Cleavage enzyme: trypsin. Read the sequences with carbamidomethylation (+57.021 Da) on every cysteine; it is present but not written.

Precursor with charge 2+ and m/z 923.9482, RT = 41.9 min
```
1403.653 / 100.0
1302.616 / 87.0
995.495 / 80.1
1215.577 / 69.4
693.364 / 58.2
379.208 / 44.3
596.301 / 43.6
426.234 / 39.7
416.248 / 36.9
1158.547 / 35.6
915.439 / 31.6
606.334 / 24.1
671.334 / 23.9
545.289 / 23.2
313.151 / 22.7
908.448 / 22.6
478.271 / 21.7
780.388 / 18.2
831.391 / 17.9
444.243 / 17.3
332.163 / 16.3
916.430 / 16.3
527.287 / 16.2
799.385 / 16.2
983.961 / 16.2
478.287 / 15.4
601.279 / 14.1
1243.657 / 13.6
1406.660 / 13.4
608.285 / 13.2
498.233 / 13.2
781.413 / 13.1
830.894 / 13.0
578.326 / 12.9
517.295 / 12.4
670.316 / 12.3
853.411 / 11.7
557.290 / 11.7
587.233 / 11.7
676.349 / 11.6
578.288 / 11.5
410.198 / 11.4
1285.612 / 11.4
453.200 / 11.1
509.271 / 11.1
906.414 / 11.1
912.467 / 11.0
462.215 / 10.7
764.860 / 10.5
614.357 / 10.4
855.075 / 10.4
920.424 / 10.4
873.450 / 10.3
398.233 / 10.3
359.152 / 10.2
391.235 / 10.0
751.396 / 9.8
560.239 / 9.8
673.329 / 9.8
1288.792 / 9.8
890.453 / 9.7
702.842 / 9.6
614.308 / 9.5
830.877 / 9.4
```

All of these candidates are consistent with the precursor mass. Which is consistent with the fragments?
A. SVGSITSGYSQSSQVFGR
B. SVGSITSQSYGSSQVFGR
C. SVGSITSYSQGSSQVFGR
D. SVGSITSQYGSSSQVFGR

A, that is, SVGSITSGYSQSSQVFGR.

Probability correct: 99%
Matched peaks: 1403.65 (y13), 1302.62 (y12), 995.50 (y9), 1215.58 (y11), 693.36 (y6), 379.21 (y3), 426.23 (b5-H2O), 416.25 (a5), 1158.55 (y10), 915.44 (prec-NH3^2), 606.33 (y5), 671.33 (b8-H2O), 545.29 (b6), 313.15 (b4-H2O), 908.45 (y8), 478.27 (y4), 780.39 (y7), 831.39 (y16^2 iso1), 444.24 (b5), 527.29 (b6-H2O), 608.29 (y11^2), 830.89 (y16^2), 517.30 (a6), 676.35 (y6-NH3), 890.45 (y8-H2O), 614.31 (b7-H2O)